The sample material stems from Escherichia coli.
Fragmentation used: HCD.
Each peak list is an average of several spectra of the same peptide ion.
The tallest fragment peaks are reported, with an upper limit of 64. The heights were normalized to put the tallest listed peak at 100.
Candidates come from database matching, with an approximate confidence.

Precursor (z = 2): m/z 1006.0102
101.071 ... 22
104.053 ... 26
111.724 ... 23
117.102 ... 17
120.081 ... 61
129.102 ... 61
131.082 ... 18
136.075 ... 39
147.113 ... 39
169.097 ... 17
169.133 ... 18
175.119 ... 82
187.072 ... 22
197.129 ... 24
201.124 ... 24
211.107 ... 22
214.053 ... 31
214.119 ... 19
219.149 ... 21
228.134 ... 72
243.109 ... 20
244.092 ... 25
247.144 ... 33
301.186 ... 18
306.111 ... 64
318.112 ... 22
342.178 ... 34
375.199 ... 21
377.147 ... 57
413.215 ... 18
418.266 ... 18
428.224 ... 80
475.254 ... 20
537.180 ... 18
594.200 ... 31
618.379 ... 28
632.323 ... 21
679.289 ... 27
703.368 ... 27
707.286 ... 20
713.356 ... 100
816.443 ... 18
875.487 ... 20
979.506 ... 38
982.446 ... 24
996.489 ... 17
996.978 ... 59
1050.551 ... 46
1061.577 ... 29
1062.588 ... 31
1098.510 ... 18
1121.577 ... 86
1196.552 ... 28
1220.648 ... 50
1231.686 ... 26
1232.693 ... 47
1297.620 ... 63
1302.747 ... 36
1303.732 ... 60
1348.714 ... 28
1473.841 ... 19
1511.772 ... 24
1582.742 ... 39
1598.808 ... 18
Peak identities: imm(Q) = 101.071 | y1-H2O = 129.102 | imm(Y) = 136.075 | y1 = 147.113 | y2-NH3 = 201.124 | b2-NH3 = 211.107 | b2 = 228.134 | b3 = 342.178 | b4 = 413.215 | y5 = 632.323 | y6 = 703.368 | y7 = 816.443 | y8 = 979.506 | y9 = 1050.551 | y10 = 1121.577 | y11 = 1220.648 | y12 = 1348.714 | y13 = 1511.772 | y14 = 1598.808
Proposed peptide: VQNASYQVAAYLADE[Carbamidomethyl]IAK
Chance of being right: 0.60
Next best: VQNASYQVAAYLAD[Carbamidomethyl]EIAK (0.40)
Same sequence; the site is what is uncertain.